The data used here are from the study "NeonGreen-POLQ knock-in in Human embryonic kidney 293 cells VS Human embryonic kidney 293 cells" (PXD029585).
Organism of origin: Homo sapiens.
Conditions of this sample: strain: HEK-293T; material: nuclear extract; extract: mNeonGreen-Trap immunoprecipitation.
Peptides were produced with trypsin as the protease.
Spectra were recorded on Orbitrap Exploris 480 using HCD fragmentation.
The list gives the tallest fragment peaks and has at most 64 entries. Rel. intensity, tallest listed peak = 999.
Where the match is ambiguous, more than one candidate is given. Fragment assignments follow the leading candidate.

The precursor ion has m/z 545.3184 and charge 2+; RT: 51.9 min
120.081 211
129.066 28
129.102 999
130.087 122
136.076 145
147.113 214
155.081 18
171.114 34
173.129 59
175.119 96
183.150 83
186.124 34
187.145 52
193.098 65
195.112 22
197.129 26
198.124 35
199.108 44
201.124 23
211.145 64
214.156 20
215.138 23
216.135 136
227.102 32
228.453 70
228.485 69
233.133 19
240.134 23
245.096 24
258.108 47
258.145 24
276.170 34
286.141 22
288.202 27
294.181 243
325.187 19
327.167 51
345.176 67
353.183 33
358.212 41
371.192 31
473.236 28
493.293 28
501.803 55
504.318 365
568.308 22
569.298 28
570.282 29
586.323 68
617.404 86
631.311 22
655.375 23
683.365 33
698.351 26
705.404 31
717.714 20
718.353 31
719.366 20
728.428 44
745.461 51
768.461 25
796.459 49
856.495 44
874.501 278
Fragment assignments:
- 120.081: immonium F
- 129.102: y1-H2O
- 130.087: y1-NH3
- 147.113: y1
- 183.150: int LP-CO
- 198.124: b2-H2O
- 199.108: b2-NH3
- 211.145: int LP
- 216.135: b2
- 240.134: int KE-H2O
- 258.108: int EQ
- 258.145: int KE
- 276.170: y2-H2O
- 294.181: y2
- 327.167: b3-H2O
- 345.176: b3
- 353.183: int EQL-H2O
- 358.212: int PIF
- 371.192: int EQL
- 473.236: b4
- 493.293: y8-NH3^2
- 501.803: y8^2
- 504.318: y4
- 568.308: b5-H2O
- 569.298: b5-NH3
- 586.323: b5
- 617.404: y5
- 728.428: y6-NH3
- 745.461: y6
- 768.461: a7
- 796.459: b7
- 856.495: y7-H2O
- 874.501: y7
Possible sequences:
1) SKEQLPIFK	99%
Modifications: none
Molecular formula: C51H84N12O14
Theoretical neutral mass: 1088.6230 Da
Protein's organism: Homo sapiens
Termini: one end was not made by the enzyme
Order not fixed by the main ion series: P6-I7